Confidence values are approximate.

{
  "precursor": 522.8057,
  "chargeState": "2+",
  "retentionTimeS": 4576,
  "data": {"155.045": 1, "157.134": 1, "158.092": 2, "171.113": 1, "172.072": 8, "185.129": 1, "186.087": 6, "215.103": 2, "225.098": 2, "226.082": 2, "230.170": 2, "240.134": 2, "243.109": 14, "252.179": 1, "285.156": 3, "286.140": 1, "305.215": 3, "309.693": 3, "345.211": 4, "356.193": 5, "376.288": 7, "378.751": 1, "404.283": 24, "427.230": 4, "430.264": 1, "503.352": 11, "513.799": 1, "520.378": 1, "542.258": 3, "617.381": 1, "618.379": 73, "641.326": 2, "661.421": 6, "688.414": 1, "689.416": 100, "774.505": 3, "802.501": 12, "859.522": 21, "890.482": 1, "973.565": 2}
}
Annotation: 689.416 y3 +HTK(tmtpro), 859.522 y5 +VA, 430.264 y5(2+), 973.565 y6 +N, 186.087 b2 +AN, 285.156 b3 +V, 356.193 b4 +A, 158.092 a2, 513.799 prec-H2O(2+), 171.113 int VA
Sequence: ANVAHTK(tmtpro) - medium
Neutral mass: 1043.597 Da

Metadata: The biological source of the sample is Mus musculus. Experimental condition: material: heart. The protein sample was treated with trypsin for digestion. Fragmentation: HCD; instrument: Orbitrap Fusion Lumos.